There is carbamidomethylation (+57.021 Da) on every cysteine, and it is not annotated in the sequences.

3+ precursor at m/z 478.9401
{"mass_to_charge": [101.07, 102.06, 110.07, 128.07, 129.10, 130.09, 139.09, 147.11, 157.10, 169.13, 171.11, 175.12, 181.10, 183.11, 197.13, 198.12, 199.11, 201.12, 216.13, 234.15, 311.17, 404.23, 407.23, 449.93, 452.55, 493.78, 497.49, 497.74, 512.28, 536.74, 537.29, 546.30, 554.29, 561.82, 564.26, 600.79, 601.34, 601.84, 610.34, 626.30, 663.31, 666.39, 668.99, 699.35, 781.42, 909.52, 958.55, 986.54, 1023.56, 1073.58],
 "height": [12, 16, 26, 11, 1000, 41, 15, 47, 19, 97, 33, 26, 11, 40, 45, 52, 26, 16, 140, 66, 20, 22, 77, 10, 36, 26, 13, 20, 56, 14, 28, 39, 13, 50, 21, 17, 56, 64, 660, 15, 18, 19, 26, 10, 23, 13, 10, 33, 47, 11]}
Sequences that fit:
1. SKPVNKDRYISK, secure, 99%
Modified residues: none
Formula: C63H107N19O19
Calculated monoisotopic mass: 1433.7991 Da
Intensity explained: 84%
Cleavages seen: 9 of 11
From protein: Small nuclear ribonucleoprotein Sm D2 (SNRPD2, P62316)
Position in protein: 87-98
Protein's organism: Homo sapiens
Ion assignments: 129.10 y1-H2O, 130.09 y1-NH3, 147.11 y1, 157.10 b3^2, 169.13 internal-PV-CO, 183.11 internal-IS-H2O, 197.13 internal-PV, 198.12 b2-H2O, 199.11 b2-NH3, 201.12 internal-IS, 216.13 b2, 234.15 y2, 311.17 internal-PVN, 407.23 y10^3, 449.93 y11^3, 512.28 y8^2, 554.29 internal-PVNKD, 561.82 y9^2, 601.34 b10^2, 601.84 y10-NH3^2, 610.34 y10^2, 666.39 y5, 781.42 y6, 909.52 y7, 1023.56 y8

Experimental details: The sample material stems from Homo sapiens. The sample: strain: K562; material: cytoplasmic fraction; extract: total protein; method: nanoLC-MS/MS Q Exactive Plus, data-dependent. The sample was digested using trypsin. The experiment used HCD for fragmentation.